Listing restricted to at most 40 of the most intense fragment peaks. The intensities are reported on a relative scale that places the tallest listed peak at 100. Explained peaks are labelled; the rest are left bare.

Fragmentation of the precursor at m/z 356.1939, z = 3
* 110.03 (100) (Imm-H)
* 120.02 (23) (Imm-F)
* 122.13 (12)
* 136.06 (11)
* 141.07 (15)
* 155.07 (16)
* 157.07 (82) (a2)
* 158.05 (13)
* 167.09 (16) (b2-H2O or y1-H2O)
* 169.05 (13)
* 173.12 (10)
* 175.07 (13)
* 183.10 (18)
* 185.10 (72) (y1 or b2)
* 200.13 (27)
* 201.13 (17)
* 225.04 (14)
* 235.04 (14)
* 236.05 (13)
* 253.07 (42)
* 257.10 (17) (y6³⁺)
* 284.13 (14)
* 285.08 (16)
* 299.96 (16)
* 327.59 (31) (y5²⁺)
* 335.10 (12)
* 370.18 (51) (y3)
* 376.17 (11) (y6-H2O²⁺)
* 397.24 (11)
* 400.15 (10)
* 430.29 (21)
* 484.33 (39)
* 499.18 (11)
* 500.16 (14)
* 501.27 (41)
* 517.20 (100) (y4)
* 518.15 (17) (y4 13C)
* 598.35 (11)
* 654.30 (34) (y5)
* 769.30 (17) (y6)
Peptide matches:
- AIIDHFGQR[Label:13C(6)15N(4)] (0.99)
Mods: a heavy SILAC label on R9
Monoisotopic mass: 1065.5595 Da
Error: +0.4 ppm
From protein: Rab proteins geranylgeranyltransferase component A 2 (CHML, P26374)
Observed mass: 1065.560 Da
Stretches of unproven order: A1-I3, G7-R9

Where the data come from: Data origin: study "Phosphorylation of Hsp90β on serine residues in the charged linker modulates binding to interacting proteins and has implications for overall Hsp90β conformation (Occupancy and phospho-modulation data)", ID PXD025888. Derived from Homo sapiens. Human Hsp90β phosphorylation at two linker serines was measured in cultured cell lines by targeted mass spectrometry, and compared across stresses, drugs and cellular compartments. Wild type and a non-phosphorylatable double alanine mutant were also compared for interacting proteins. MS instrument: Orbitrap Fusion. Fragment masses are of low resolution, good to about 0.5 m/z.